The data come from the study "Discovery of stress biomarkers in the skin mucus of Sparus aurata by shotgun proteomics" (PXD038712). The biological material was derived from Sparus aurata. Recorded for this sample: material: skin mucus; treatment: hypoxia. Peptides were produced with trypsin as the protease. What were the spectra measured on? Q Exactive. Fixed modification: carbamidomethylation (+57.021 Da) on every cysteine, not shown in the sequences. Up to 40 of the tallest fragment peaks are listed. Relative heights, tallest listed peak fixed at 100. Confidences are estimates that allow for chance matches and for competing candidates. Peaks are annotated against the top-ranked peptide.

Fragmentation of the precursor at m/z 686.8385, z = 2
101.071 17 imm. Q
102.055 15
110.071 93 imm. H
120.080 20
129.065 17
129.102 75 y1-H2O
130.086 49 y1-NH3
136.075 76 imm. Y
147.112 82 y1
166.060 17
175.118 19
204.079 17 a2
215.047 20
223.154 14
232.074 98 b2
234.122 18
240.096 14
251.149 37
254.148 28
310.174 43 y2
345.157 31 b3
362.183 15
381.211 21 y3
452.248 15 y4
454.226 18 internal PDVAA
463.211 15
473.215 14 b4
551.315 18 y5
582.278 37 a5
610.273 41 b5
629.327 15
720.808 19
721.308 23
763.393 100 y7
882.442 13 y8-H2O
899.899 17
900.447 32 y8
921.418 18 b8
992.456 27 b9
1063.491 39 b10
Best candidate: ACLQHPDVAAYK, probability 0.99
Mods: only the fixed ones
Formula: C60H93N17O18S
Precursor error: +1.4 ppm
Backbone bonds with an ion: 9 of 11
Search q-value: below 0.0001
From protein: Catenin alpha-1 (ctnna1, A0A671TZE5)
Residues: 295-306
Species: Sparus aurata
Observed mass: 1371.662 Da